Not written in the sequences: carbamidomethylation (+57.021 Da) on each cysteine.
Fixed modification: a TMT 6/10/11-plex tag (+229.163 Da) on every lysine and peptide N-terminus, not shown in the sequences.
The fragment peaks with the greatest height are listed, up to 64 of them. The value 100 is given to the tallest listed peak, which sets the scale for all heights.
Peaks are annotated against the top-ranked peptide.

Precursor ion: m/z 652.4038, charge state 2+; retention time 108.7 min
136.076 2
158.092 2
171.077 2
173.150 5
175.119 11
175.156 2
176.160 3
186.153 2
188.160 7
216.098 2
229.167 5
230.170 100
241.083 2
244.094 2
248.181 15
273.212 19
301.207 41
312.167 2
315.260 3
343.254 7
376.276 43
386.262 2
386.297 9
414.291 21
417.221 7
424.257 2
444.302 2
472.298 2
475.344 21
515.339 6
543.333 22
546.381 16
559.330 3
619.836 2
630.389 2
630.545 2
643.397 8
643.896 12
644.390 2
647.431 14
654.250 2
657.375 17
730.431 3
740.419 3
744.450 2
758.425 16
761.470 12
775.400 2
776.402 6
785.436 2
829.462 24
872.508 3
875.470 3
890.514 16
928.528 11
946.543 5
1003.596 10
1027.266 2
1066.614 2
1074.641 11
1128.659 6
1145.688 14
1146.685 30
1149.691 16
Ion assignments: 376.276 is y1 | 475.344 is y2 | 546.381 is y3 | 647.431 is y4 | 761.470 is y5 | 890.514 is y6 | 1003.596 is y7 | 301.207 is b1 | 414.291 is b2 | 543.333 is b3 | 657.375 is b4 | 758.425 is b5 | 829.462 is b6 | 928.528 is b7 | 744.450 is y5-NH3 | 872.508 is y6-H2O | 740.419 is b5-H2O | 273.212 is a1 | 386.297 is a2 | 515.339 is a3 | 730.431 is a5 | 643.397 is precursor-H2O++ | 643.896 is precursor-NH3++ | 216.098 is internal NT | 244.094 is internal EN | 230.170 is intact tag
Ranked matches:
1. ALENTAVK: 99%
Elemental formula: C52[13C]8H104N12[15N]2O17 | Precursor mass error: +1.3 ppm | Explained intensity: 70% | Bond coverage: 7 of 7 | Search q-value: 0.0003 | From protein: Tripeptidyl-peptidase 2 (TPP2, P29144) | Protein's organism: Homo sapiens

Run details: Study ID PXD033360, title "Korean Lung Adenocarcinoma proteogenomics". Sample source (organism): Homo sapiens. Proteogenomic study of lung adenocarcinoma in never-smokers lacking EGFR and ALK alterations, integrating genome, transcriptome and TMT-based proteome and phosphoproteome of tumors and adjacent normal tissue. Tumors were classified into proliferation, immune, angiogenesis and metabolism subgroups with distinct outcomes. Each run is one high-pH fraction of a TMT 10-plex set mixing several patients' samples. Conditions of this sample: material: lung tissue; clinical group: never-smoker lung adenocarcinoma without EGFR or ALK alteration; extract: tryptic peptides, high-pH reversed-phase fraction, global proteome; fraction: 20. The peptides come from proteins digested with trypsin. Acquisition: HCD on Q Exactive.